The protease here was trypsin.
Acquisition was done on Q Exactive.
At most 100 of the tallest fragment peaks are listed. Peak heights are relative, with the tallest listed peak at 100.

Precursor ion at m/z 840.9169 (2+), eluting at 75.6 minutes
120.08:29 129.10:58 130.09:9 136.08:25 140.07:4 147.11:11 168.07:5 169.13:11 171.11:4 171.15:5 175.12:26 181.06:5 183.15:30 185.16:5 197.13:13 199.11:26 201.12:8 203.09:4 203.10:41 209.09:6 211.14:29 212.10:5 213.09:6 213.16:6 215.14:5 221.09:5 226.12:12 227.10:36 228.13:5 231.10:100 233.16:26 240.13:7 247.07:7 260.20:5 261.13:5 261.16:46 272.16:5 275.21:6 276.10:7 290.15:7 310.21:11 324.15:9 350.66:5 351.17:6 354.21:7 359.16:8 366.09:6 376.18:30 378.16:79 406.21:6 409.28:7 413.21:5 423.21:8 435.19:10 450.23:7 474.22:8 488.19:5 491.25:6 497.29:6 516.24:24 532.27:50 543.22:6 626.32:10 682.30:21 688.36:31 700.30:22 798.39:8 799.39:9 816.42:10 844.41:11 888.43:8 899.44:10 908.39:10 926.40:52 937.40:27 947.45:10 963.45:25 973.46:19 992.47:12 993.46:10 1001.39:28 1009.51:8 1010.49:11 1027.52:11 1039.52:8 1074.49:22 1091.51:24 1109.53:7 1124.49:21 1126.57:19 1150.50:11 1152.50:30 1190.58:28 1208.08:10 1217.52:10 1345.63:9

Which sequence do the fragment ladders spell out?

The precursor at m/z 840.9169, charge 2+, has a neutral mass of 1679.819 Da.

Series: y; read from: C-terminus; start: water plus a proton (19.018):
y1 147.11: +128.09 = K
y2 261.16: +114.05 = N
y3 376.18: +115.02 = D
y(n) 532.27: +156.09 = perhaps R, or G + V (order unknown)
y(n) 688.36: +156.09 = perhaps R, or G + V (order unknown)
y(n) 816.42: +128.06 = Q
y(n) 963.45: +147.03 = M(+15.99)
y(n) 1091.51: +128.06 = Q
y(n) 1190.58: +99.07 = V
The whole peptide (MH+) lies 490.25 above the last y ion, matching a gap, left open

Series: b; read from: N-terminus; start: a proton (1.007):
b2 231.10: +230.09 = perhaps E + T, or M + V (order unknown)
b3 378.16: +147.06 = F
b4 491.25: +113.09 = L/I

These singly charged ions give only part of the sequence: {230.09}FLVQM[Oxidation]Q{156.09}{156.09}DNK. L is written for L/I.

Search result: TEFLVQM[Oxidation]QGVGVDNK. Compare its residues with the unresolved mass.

TE accounts for the 230.09 gap (calc. 230.090).
GV accounts for the 156.09 gap (calc. 156.090).
GV accounts for the 156.09 gap (calc. 156.090).
Total: 1679.819 Da calculated, 1679.819 Da from the precursor.

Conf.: very strong
Peak identities:
y1	147.11
y2	261.16
y3	376.18
y5	532.27
y7	688.36
y8	816.42
y9	963.45
y10	1091.51
y11	1190.58
b2	231.10
b3	378.16
b4	491.25
y1-18	129.10
y1-17	130.09
y3-17	359.16
y8-17	799.39
y10-64	1027.52
y10-17	1074.49
b2-18	213.09
a2	203.10
Imm-F	120.08